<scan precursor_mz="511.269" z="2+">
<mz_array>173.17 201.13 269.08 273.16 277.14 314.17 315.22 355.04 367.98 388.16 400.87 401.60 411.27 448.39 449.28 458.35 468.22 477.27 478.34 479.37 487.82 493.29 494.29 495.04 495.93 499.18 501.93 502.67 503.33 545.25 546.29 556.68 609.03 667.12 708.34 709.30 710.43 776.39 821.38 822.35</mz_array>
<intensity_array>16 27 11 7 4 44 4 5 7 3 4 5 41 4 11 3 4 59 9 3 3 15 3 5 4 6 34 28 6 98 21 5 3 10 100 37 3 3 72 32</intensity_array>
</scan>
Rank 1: SLIYPEGSR (almost certain)
Modified residues: none | Elemental formula: C45H72N12O15 | Calculated mass: 1020.5240 Da | Bonds covered: 3 of 8 | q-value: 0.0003 | Source protein: Glucose-6-phosphate 1-dehydrogenase (KP509_22G049900, A0A8T2S4Z9) | Protein positions: 479-487 | Protein's organism: Ceratopteris richardii | Precursor neutral mass: 1020.523 Da
Assignments:
545.25 → y5
273.16 → y5(2+)
708.34 → y6
821.38 → y7
411.27 → y7(2+)
201.13 → b2
314.17 → b3
477.27 → b4
173.17 → a2
449.28 → a4
501.93 → precursor-H2O(2+)
478.34 → b4 M+1
546.29 → y5 M+1
709.30 → y6 M+1
822.35 → y7 M+1

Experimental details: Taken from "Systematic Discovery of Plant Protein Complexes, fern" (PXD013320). In terms of species, the sample is from Ceratopteris richardii. Sample conditions: run type: fraction series; material: frond extract; extract: native extract, size exclusion chromatography. Peptides were produced with trypsin as the protease. Note that the instrument was Orbitrap Fusion. The fragment scans are low resolution (about ±0.5 m/z).